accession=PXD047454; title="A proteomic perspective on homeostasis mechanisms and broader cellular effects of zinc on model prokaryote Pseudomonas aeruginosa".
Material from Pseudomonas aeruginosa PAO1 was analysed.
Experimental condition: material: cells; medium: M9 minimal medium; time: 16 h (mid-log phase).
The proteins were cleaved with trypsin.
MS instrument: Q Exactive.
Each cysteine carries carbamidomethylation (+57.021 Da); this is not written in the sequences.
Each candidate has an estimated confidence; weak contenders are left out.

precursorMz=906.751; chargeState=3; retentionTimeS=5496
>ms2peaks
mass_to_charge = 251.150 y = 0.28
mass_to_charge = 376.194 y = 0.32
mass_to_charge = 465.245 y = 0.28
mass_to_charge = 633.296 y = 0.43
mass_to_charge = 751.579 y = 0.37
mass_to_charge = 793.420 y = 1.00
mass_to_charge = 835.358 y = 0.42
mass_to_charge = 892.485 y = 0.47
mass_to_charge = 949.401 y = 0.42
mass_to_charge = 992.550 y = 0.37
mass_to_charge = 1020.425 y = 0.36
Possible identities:
1. LHDVSQLVVNASNSSM[Oxidation]ANSDEQSNR - 90%
Modifications: oxidation on M16
Monoisotopic mass: 2717.2311 Da
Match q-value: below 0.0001
Protein match: Methyl-accepting chemotaxis protein PctA (pctA, G3XD24)
Location: 361-385
Annotated peaks:
b2 251.150
y3 376.194
b4 465.245
y5 633.296
b7 793.420
y7 835.358
b8 892.485
y8 949.401
y9 1020.425